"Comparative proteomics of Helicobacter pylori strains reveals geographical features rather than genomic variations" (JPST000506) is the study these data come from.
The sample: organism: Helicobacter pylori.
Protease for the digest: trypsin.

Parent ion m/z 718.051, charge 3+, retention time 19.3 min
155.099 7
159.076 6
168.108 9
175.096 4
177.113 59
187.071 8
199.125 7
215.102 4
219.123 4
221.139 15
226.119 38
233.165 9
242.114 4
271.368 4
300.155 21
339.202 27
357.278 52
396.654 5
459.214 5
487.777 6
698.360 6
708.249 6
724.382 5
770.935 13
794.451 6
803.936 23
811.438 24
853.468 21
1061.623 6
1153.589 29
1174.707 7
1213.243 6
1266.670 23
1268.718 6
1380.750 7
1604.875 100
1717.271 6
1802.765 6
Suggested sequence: ADLFTPQLINEVIEM(ox)FKK
Confidence: 90%
Monoisotopic mass: 2151.1286 Da; Bond coverage: 8 of 17; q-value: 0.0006; From protein: Ribonucleoside-diphosphate reductase subunit beta (nrdB, Q9ZKC3); Residues: 238-255; Organism: Helicobacter pylori; Neutral mass: 2151.131 Da; Residues whose order the peaks leave open: A1-D2, P6-L8, N10-V12, E14-K18
Fragment annotation: 159.076 a2, 187.071 b2, 226.119 int(PQ), 300.155 b3, 339.202 int(PQL), 698.360 y5, 811.438 y6, 853.468 y14++, 1153.589 y9, 1266.670 y10, 1604.875 y13